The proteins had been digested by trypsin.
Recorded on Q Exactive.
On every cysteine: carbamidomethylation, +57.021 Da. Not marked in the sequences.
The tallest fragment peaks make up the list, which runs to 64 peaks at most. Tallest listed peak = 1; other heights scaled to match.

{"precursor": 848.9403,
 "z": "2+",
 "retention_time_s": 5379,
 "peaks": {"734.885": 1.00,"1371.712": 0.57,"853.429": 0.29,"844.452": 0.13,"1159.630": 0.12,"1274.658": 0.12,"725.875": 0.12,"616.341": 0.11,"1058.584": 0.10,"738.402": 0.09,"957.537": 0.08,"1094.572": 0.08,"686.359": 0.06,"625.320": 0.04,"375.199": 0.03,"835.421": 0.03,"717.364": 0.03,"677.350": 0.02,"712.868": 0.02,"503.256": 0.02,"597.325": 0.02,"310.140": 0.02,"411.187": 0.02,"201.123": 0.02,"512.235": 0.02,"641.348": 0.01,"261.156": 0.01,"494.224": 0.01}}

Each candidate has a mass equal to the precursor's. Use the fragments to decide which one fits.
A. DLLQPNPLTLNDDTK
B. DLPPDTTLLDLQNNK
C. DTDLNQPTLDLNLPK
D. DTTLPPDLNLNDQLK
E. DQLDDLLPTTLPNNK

The answer is B.

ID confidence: high
What each peak is:
261.156  y2
375.199  y3
503.256  y4
616.341  y5
844.452  y7
957.537  y8
1058.584  y9
1159.630  y10
1274.658  y11
1371.712  y12
686.359  y12++
734.885  y13++
853.429  b8
677.350  y12-H2O++
725.875  y13-H2O++
835.421  b8-H2O
201.123  a2
310.140  internal-PPD
411.187  internal-PPDT
512.235  internal-PPDTT
625.320  internal-PPDTTL
641.348  internal-PDTTLL